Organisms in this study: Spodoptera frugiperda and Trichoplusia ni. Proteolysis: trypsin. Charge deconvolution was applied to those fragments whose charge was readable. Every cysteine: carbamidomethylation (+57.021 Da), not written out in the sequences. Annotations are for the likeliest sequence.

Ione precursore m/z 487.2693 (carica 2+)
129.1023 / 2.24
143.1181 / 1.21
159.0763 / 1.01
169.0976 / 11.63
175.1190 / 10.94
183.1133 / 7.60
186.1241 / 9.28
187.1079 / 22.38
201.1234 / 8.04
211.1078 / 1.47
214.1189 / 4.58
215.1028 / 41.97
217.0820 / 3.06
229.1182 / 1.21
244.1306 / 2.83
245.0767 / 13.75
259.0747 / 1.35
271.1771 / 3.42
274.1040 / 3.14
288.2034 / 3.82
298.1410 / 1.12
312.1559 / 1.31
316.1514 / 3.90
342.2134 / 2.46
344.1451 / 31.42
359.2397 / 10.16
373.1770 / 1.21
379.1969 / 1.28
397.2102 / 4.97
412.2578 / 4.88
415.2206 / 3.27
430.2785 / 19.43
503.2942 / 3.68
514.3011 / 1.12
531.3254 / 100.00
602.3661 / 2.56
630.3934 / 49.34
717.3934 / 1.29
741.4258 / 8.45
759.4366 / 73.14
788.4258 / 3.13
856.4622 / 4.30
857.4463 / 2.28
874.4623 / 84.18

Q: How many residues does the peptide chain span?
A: It contains 9 residues.

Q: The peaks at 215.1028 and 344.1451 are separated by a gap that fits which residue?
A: The residue matching the gap of 129.0423 is glutamate (E), residue mass 129.0426.

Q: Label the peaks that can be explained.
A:
175.12	y1+
183.11	int. VT-H2O
187.11	a2+
201.12	int. VT
211.11	int. EV-H2O
215.10	b2+
217.08	int. DE-CO
229.12	int. EV
244.13	int. TAA
245.08	int. DE
271.18	y2-NH3+
288.20	y2+
316.15	a3+
342.21	y3-NH3+
344.15	b3+
359.24	y3+
430.28	y4+
514.30	y5-NH3+
531.33	y5+
630.39	y6+
741.43	y7-H2O+
759.44	y7+
874.46	y8+

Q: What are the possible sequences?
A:
1. VDEVTAAIR, secure